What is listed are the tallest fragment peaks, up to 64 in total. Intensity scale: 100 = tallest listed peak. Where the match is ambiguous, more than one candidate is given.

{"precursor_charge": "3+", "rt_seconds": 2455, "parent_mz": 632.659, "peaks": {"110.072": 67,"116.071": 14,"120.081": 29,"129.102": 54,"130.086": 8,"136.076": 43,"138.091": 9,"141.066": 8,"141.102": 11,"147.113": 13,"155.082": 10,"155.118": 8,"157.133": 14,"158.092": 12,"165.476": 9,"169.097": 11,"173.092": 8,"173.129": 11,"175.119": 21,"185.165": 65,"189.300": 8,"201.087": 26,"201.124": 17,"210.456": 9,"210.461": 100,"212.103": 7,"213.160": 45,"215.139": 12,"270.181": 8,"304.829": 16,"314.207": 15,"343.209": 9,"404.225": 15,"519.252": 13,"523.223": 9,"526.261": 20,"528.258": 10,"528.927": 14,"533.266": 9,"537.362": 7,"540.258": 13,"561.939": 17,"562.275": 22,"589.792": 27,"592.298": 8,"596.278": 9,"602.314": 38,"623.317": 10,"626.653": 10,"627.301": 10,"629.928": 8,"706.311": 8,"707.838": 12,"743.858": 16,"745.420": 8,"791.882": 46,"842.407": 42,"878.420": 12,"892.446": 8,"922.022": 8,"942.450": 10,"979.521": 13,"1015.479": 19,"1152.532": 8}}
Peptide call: IVTPAVYHHFQMEAPR
Reliability: 0.99
PTMs: none
Chemical formula: C87H130N24O22S
Theoretical neutral mass: 1894.9512 Da
Intensity explained: 43%
Bond coverage: 8 of 15
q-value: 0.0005
Protein: Holliday junction branch migration complex subunit RuvB (ruvB, O32055)
Protein positions: 317-332
Taxon: Bacillus subtilis
Measured neutral mass: 1894.955 Da
Peak labels: [(110.072, "H immonium"), (120.081, "F immonium"), (136.076, "Y immonium"), (158.092, "y1-NH3"), (175.119, "y1"), (185.165, "a2"), (213.160, "b2"), (314.207, "b3"), (343.209, "y3"), (528.258, "y13^3"), (561.939, "y14^3"), (562.275, "y14^3 iso1"), (626.653, "parent-H2O^3"), (707.838, "y11^2"), (791.882, "y13^2"), (842.407, "y14^2"), (878.420, "y7"), (1015.479, "y8"), (1152.532, "y9")]

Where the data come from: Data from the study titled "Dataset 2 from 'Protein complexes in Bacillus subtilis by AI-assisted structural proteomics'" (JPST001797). The sample under study is from Bacillus subtilis subsp. subtilis str. 168. Experimental condition: strain: 168; material: cell debris (insoluble fraction); treatment: in-cell crosslinking with DSSO; fraction: SCX 14. The protease here was trypsin. Acquisition instrument: Q Exactive HF.